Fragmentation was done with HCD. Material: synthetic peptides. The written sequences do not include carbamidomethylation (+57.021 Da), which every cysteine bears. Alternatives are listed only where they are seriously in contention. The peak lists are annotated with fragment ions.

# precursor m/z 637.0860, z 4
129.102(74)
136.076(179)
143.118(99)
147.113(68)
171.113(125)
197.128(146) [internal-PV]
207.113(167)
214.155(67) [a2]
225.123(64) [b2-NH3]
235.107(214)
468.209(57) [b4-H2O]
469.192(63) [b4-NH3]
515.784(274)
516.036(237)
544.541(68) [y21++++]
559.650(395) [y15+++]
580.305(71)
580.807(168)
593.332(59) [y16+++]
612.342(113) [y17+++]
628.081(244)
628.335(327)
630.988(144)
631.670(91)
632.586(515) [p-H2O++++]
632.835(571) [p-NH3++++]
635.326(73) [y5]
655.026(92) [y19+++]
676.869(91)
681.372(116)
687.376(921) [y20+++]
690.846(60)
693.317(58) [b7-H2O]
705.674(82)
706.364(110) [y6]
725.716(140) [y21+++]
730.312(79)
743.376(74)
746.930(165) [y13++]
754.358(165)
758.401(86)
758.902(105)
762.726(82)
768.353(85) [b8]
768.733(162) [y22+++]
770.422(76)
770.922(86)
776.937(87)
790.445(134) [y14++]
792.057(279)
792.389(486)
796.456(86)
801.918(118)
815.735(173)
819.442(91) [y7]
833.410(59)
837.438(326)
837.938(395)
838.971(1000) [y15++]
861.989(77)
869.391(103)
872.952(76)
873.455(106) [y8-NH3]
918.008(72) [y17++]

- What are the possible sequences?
  QLEDPGAGTPSPVRLHALAGFQQR, 99%